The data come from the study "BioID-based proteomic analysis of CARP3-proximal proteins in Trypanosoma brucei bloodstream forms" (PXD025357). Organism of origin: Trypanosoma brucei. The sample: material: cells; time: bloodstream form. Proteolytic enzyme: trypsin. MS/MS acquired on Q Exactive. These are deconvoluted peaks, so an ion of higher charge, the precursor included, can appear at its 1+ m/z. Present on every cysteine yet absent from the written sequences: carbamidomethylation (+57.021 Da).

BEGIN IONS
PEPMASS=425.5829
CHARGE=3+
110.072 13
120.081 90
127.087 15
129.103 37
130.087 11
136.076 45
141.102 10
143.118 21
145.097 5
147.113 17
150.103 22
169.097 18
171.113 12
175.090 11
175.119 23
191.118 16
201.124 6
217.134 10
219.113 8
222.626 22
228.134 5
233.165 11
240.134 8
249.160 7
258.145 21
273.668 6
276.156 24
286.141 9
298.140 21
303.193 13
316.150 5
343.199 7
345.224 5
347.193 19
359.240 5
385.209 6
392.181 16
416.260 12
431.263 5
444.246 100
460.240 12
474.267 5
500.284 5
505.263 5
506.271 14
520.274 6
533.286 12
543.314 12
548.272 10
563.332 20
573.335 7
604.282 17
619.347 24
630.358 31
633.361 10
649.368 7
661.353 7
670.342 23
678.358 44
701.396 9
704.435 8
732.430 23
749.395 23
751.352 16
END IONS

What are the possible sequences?
  VKDLYLVPAEK | 99%

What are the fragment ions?
147.113 = y1; 276.156 = y2; 347.193 = y3; 444.246 = y4; 222.626 = y4^2+; 543.314 = y5; 343.199 = b3; 619.347 = b5; 732.430 = b6; 129.103 = y1-H2O; 130.087 = y1-NH3; 258.145 = y2-H2O; 704.435 = a6; 298.140 = int(PAE); 392.181 = int(DLY); 505.263 = int(DLYL); 520.274 = int(KDLY); 136.076 = imm(Y)

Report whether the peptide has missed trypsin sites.
1, located after K2.

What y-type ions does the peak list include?
y1, y2, y3, y4 and y5.

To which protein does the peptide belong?
Eukaryotic translation initiation factor 3 subunit A (Tb07.2F2.320, Q57VK2), residues 141 to 151.